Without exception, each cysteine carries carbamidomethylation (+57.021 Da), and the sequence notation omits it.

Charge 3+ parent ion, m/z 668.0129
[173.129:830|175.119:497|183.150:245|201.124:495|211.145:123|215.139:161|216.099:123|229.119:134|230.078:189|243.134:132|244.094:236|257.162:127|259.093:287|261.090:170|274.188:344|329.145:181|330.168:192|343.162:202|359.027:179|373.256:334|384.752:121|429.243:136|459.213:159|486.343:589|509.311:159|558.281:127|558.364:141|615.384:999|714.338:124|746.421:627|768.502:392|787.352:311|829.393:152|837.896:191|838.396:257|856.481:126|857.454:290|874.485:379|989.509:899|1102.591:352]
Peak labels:
173.13: a2
175.12: y1
201.12: b2
215.14: int(LE-CO)
216.10: int(DQ-CO)
229.12: int(EV)
230.08: int(ND)
243.13: int(LE)
244.09: int(DQ)
257.16: y2-NH3
259.09: int(EE)
261.09: int(ME)
274.19: y2
329.15: int(VND)
330.17: b3
343.16: int(EVN)
373.26: y3
459.21: b4
486.34: y4
558.28: b5
615.38: y5
746.42: y6
787.35: b7
856.48: y7-H2O
857.45: y7-NH3
874.49: y7
989.51: y8
1102.59: y9
Candidates:
- SLEEVNDLLDQMELVVR - 99%
Elemental formula: C85H144N22O31S; Monoisotopic mass: 2001.0089 Da; Precursor mass error: +4.0 ppm; Share of listed intensity explained: 81%; Backbone bonds with an ion: 14 of 16; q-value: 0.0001; Neutral mass: 2001.017 Da

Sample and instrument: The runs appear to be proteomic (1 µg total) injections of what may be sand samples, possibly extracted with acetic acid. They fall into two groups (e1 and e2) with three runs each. Digestion of the proteins employed trypsin. Fragmentation method: HCD.